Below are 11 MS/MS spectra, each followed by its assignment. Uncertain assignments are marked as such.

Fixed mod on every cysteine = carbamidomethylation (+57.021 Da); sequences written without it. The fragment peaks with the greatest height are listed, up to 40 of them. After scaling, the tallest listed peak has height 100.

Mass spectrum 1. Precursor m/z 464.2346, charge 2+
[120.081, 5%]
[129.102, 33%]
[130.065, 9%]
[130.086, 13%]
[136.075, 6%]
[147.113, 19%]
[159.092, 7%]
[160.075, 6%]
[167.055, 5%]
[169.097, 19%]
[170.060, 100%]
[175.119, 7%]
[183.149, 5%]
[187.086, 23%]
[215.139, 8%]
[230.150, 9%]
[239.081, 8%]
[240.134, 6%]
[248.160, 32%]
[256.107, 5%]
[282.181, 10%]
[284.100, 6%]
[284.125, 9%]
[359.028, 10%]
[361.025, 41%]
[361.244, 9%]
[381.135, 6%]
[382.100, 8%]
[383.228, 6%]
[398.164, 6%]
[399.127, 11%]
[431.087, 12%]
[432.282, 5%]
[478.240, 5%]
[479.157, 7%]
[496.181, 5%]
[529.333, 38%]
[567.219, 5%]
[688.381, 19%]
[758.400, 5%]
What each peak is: 529.333 (y5), 129.102 (y1-H2O), 248.160 (y2), 147.113 (y1), 130.086 (y1-NH3), 399.127 (b3), 282.181 (PAI internal), 361.244 (y3), 284.125 (DPA internal), 230.150 (y2-H2O), 382.100 (b3-NH3), 159.092 (immonium W), 479.157 (b4-NH3), 383.228 (PAIT internal), 284.100 (b2), 432.282 (y4), 496.181 (b4), 256.107 (a2), 567.219 (b5)
Peptide call: WN(-nh3)DPAITK (0.70)

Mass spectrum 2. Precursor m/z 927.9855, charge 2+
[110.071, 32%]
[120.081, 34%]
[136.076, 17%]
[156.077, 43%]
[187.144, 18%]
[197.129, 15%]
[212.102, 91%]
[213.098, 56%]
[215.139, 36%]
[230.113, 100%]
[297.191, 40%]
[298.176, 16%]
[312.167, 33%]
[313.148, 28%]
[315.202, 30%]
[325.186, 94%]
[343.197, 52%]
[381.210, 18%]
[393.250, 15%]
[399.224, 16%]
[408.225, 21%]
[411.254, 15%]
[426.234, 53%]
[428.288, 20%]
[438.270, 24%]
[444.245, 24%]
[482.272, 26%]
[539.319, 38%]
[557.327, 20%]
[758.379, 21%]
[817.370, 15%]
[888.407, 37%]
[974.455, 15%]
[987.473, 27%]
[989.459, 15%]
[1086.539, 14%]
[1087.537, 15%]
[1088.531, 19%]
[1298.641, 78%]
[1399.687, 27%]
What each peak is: 230.113 (b3), 325.186 (b4-H2O), 212.102 (b3-H2O), 1298.641 (y12), 213.098 (y2), 426.234 (LTPN internal), 343.197 (b4), 156.077 (y1), 539.319 (b6-H2O), 215.139 (TL internal), 120.081 (immonium F), 312.167 (y3), 110.071 (immonium H), 315.202 (a4), 313.148 (TPN internal), 1399.687 (y13), 482.272 (y5), 438.270 (b5-H2O), 758.379 (y7), 557.327 (b6), 1088.531 (y10 iso1), 187.144 (TL-CO internal), 399.224 (EAVV internal), 974.455 (y9), 1087.537 (y10), 197.129 (TL-H2O internal)
Peptide call: GATLLTPNLSEFEAVVGH (0.99)
Calculated monoisotopic mass: 1853.9523 Da
Mass error: +2.2 ppm
Backbone bonds with an ion: 11 of 17
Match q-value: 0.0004
Residues whose order the peaks leave open: G1-T3, P7-N8, S10-E11, F12-E13, A14-V15

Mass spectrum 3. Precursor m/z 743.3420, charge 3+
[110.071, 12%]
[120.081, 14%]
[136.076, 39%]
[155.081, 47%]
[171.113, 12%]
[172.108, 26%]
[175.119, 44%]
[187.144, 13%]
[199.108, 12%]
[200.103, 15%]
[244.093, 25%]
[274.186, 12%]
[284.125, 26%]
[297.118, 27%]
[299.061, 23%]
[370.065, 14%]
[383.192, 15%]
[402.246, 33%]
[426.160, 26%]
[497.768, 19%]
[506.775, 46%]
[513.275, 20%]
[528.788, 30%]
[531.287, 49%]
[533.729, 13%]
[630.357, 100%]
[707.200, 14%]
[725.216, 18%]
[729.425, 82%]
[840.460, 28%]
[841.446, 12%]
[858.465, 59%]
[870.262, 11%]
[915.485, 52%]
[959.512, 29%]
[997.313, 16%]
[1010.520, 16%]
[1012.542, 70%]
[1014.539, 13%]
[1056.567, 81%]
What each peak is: 630.357 (y5), 729.425 (y6), 1056.567 (y9), 858.465 (y7), 531.287 (y4), 175.119 (y1), 136.076 (immonium Y), 402.246 (y3), 528.788 (y9++), 959.512 (y8), 840.460 (y7-H2O), 297.118 (b3-NH3), 172.108 (a2), 513.275 (y4-H2O), 200.103 (b2), 274.186 (y2), 171.113 (PT-CO internal), 841.446 (y7-NH3), 199.108 (PT internal)
Peptide call: QANELDYATLPTEVVEQVR, carrying an iron(III) ion in place of three protons (+52.911 Da) at an undetermined site (0.90)

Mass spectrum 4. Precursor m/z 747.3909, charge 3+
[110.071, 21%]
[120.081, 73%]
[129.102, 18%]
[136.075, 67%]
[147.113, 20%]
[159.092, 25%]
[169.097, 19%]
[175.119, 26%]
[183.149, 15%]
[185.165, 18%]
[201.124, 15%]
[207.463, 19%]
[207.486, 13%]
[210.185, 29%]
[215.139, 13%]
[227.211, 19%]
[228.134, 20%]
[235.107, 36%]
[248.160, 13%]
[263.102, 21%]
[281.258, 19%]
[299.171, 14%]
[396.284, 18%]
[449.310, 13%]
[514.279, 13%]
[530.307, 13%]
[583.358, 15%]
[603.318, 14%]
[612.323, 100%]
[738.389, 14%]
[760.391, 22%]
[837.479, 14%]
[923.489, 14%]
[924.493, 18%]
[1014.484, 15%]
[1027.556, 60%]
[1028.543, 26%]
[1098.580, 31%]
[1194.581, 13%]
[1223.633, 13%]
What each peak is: 120.081 (immonium F), 136.075 (immonium Y), 235.107 (a2), 175.119 (y1), 263.102 (b2), 110.071 (immonium H), 228.134 (GLG internal), 924.493 (y10), 603.318 (b5), 738.389 (y8), 299.171 (AGLG internal), 837.479 (y9), 530.307 (y6)
Peptide call: DFLNLFAYTGTASVHAGLGGAR with an M+2 precursor (0.80)

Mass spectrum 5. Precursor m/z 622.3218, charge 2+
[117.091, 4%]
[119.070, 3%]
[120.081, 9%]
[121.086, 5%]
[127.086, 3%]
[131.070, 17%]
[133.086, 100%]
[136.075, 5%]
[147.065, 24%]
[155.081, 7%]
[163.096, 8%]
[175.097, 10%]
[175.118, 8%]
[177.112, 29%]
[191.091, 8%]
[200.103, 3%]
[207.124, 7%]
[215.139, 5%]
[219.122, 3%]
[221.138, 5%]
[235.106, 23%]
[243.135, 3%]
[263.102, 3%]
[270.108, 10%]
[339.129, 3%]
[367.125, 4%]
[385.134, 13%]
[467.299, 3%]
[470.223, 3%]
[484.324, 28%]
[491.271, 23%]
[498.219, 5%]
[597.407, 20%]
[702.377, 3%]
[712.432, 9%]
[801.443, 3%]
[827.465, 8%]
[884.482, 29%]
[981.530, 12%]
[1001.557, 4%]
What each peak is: 884.482 (y8), 484.324 (y4), 491.271 (y9++), 235.106 (a2), 597.407 (y5), 385.134 (PGDD internal), 981.530 (y9), 270.108 (PGD internal), 120.081 (immonium F), 712.432 (y6), 827.465 (y7), 175.118 (y1), 498.219 (PGDDL internal), 263.102 (b2), 467.299 (y4-NH3)
Peptide call: DFPGDDLPVIR (0.99)
Calculated monoisotopic mass: 1242.6245 Da
Mass error: +3.7 ppm
Backbone bonds with an ion: 7 of 10
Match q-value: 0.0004
Residues whose order the peaks leave open: D1-F2, P8-I10

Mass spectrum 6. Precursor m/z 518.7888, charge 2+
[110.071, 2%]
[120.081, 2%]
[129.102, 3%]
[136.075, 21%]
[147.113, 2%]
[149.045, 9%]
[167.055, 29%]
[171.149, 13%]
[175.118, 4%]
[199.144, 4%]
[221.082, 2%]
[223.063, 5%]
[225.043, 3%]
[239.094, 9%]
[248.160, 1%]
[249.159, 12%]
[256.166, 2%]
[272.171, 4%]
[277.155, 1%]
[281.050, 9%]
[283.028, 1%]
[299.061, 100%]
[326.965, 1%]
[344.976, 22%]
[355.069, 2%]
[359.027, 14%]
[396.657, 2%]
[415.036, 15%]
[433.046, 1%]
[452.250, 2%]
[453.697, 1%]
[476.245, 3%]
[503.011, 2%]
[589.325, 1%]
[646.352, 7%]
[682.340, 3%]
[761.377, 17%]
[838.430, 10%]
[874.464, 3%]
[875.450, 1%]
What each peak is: 171.149 (a2), 838.430 (y8), 199.144 (b2), 129.102 (y1-H2O), 682.340 (y6), 452.250 (y4), 120.081 (immonium F), 256.166 (b3), 147.113 (y1), 248.160 (y2)
Peptide call: VVGVTEGFTK (0.90)
Calculated monoisotopic mass: 1035.5601 Da
Mass error: +2.9 ppm
Backbone bonds with an ion: 6 of 9
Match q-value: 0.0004
Residues whose order the peaks leave open: T5-E6, G7-F8

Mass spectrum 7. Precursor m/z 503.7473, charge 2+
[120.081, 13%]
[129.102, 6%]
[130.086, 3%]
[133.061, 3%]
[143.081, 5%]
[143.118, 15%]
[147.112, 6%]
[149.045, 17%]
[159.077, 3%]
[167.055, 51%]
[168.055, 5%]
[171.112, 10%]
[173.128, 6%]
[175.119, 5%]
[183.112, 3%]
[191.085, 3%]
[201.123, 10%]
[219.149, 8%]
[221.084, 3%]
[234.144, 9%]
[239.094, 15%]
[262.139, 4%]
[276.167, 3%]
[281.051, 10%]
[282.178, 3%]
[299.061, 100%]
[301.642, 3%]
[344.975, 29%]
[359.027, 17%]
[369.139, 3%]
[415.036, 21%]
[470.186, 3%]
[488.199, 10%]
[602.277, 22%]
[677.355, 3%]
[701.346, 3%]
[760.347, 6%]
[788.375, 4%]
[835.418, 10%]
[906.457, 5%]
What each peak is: 120.081 (immonium F), 201.123 (y2-NH3), 219.149 (a2), 129.102 (y1-H2O), 147.112 (y1), 760.347 (y8), 130.086 (y1-NH3)
Peptide call: VFSGPAN(deam)DAK (0.35)

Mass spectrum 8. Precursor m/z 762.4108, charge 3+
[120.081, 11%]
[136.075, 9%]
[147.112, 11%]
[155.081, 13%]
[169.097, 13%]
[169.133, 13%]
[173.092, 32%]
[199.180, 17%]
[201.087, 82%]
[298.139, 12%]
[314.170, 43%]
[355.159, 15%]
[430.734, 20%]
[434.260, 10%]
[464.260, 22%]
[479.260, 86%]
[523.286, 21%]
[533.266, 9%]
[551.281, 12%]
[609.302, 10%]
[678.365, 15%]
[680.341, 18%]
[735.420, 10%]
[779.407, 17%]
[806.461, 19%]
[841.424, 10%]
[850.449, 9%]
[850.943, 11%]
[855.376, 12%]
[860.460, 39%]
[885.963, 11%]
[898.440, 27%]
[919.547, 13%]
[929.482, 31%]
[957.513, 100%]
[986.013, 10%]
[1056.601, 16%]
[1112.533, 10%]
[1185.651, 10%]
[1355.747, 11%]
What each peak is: 201.087 (b2), 314.170 (b3), 173.092 (a2), 929.482 (y18++), 806.461 (y8), 1056.601 (y10), 919.547 (y9), 147.112 (y1), 1355.747 (y13), 885.963 (y17++), 850.943 (y16++ iso1), 434.260 (y4), 986.013 (y19++), 1185.651 (y11), 735.420 (y7), 850.449 (y16++)
Peptide call: AEIISANTEGLEHLASTLSSLK with an M+1 precursor (0.99)
Calculated monoisotopic mass: 2283.1958 Da
Backbone bonds with an ion: 13 of 21
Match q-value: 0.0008
Residues whose order the peaks leave open: A1-E2, N7-E9, G10-L11, S16-L18, S19-L21

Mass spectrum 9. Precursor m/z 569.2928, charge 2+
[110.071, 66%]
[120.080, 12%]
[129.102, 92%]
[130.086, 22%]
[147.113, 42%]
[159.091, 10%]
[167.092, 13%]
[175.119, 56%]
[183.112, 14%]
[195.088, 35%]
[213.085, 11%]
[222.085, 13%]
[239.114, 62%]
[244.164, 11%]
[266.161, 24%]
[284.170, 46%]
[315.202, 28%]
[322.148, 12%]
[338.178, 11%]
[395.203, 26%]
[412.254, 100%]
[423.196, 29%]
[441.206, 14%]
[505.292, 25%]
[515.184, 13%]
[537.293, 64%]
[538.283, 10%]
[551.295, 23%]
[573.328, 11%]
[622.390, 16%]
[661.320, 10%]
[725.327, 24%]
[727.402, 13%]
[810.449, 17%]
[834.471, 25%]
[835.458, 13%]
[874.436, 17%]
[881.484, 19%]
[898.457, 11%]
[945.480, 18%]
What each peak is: 412.254 (y4), 129.102 (y1-H2O), 110.071 (immonium H), 239.114 (b2), 147.113 (y1), 315.202 (y3), 834.471 (y8-CH4SO), 725.327 (b6), 130.086 (y1-NH3), 622.390 (y6), 515.184 (b4), 322.148 (b3-CH4SO)
Peptide call: THM(ox)EPLPPAK with an M+1 precursor (0.99)
Calculated monoisotopic mass: 1135.5696 Da
Backbone bonds with an ion: 5 of 9
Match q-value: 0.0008
Residues whose order the peaks leave open: T1-H2, M3-E4, P5-L6, P8-A9

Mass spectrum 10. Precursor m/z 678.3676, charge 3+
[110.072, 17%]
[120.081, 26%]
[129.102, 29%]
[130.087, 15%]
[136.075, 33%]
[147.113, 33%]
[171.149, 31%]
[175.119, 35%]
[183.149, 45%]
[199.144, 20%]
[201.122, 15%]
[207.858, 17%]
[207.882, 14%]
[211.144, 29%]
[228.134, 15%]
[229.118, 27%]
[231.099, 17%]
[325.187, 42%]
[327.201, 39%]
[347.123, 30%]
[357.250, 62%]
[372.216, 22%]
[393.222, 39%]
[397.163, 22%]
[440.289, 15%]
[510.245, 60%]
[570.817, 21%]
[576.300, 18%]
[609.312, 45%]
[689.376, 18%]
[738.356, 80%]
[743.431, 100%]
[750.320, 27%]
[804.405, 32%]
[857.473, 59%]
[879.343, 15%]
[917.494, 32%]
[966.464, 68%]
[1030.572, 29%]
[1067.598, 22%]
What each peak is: 743.431 (y7), 738.356 (b6), 966.464 (b8), 357.250 (y3), 510.245 (b4), 857.473 (y8), 609.312 (b5), 183.149 (PL-CO internal), 325.187 (PLN internal), 147.113 (y1), 129.102 (y1-H2O), 211.144 (PL internal), 229.118 (VE internal), 397.163 (b3), 1067.598 (y10), 372.216 (y7++), 110.072 (immonium H), 440.289 (y4-H2O), 201.122 (VE-CO internal), 130.087 (y1-NH3), 228.134 (LN internal)
Peptide call: HGW(ox)IVEIDPLNPTSTPIK (0.35)

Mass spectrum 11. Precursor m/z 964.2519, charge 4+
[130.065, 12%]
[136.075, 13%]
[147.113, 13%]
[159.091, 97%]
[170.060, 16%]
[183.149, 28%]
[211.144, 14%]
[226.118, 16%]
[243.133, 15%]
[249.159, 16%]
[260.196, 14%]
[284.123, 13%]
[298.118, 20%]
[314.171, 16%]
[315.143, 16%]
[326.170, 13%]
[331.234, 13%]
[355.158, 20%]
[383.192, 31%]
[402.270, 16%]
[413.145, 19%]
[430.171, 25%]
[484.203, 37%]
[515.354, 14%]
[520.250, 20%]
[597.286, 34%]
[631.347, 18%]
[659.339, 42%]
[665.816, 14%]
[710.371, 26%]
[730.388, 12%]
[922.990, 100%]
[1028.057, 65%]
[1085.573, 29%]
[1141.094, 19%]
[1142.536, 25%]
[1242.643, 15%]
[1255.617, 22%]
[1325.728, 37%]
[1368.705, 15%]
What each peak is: 922.990 (y17++), 159.091 (immonium W), 1028.057 (y19++), 659.339 (b6), 484.203 (PQEE internal), 1325.728 (y12), 597.286 (PQEEL internal), 383.192 (GPEV internal), 1085.573 (y20++), 183.149 (PI-CO internal), 710.371 (PQEELI internal), 1142.536 (b10), 430.171 (WQD internal), 1255.617 (b11), 520.250 (PAVDH internal), 355.158 (PQE internal), 1141.094 (y21-NH3++), 631.347 (a6), 226.118 (PQ internal), 402.270 (y4), 315.143 (WQ internal), 249.159 (a2), 1368.705 (b12), 1242.643 (y22++), 243.133 (EL internal), 515.354 (y5), 260.196 (y2), 211.144 (PI internal), 326.170 (PEV internal), 331.234 (y3), 136.075 (immonium Y), 284.123 (GPE internal), 147.113 (y1)
Peptide call: YLGPEVPQEELIWQDPIPAVDHPLIDEQDIAALK with an M+2 precursor (0.90)
Calculated monoisotopic mass: 3850.9669 Da
Backbone bonds with an ion: 13 of 33
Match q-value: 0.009
Residues whose order the peaks leave open: Y1-V6, P7-E10, W13-Q14, P16-I17, P18-H22, P23-D29

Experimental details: Enzyme: trypsin. These are HCD spectra acquired on Q Exactive.